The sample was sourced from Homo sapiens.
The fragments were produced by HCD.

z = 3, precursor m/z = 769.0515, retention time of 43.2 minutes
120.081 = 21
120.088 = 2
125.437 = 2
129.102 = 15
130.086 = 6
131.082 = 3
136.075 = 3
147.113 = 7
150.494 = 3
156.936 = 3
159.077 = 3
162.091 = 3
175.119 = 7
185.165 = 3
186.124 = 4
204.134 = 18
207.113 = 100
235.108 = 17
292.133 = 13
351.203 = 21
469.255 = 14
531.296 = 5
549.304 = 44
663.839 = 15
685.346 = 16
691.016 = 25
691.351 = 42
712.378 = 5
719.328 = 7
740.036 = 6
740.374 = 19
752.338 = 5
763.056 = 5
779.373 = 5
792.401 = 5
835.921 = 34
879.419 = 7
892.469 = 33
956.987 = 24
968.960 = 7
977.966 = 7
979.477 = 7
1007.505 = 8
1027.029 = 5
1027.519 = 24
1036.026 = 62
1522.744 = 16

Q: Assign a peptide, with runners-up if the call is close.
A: SFGTELSKEDRETLYPTFGK
Probability correct: 99%

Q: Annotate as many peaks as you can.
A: 120.08 (immonium F) | 129.10 (y1-H2O) | 130.09 (y1-NH3) | 131.08 (int(GT-CO)) | 136.08 (immonium Y) | 147.11 (y1) | 159.08 (int(GT)) | 186.12 (y2-H2O) | 204.13 (y2) | 207.11 (a2) | 235.11 (b2) | 292.13 (b3) | 351.20 (y3) | 531.30 (y5-H2O) | 549.30 (y5) | 663.84 (y11(2+)) | 691.02 (y18(3+)) | 691.35 (y18(3+) iso1) | 712.38 (y6) | 740.04 (y19(3+)) | 763.06 (precursor-H2O(3+)) | 792.40 (y13(2+)) | 835.92 (y14(2+)) | 892.47 (y15(2+)) | 956.99 (y16(2+)) | 968.96 (b17-H2O(2+)) | 977.97 (b17(2+)) | 979.48 (b9) | 1007.51 (y17(2+)) | 1027.03 (y18-H2O(2+)) | 1027.52 (y18-NH3(2+)) | 1036.03 (y18(2+))